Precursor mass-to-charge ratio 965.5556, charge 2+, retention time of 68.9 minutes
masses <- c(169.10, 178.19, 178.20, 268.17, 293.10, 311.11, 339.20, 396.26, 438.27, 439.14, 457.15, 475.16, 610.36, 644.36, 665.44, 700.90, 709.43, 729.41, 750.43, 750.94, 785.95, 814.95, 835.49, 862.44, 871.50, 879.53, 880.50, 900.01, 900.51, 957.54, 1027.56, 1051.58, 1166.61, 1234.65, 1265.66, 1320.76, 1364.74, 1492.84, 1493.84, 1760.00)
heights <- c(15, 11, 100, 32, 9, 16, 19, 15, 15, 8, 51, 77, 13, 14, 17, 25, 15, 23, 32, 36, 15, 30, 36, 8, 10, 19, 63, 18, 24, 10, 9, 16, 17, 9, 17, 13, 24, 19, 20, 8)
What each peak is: y5+ (610.36), y9+ (1051.58), y10+ (1166.61), y11+ (1265.66), y12+ (1364.74), y13+ (1492.84), y16+ (1760.00), y16++ (880.50), b3+ (268.17), b4+ (339.20), b5+ (438.27), b7+ (665.44), b9+ (879.53), b13+ (1320.76), b14++ (729.41), b15++ (785.95), b16++ (835.49), b17++ (900.01), y16-H2O++ (871.50), int. PA (169.10), int. PAVK (396.26), b17++ isotope (900.51), y13+ isotope (1493.84)
Shortlist:
- AVPAVKVVDNLVDHLVEL (prob. 0.98)
Modifications: none
Matched intensity: 50%
Bond coverage: 13 of 17
Order taken from the database: A1-V2, N10-D13

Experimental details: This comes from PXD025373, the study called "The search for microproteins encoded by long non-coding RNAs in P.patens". Sampled organism(s): Physcomitrium patens. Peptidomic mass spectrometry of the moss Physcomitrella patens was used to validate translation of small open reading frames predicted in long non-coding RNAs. The sample: material: gametophore; extract: endogenous peptides. The analysis was done without digesting the sample with a protease. Instrument: Q Exactive HF, HCD.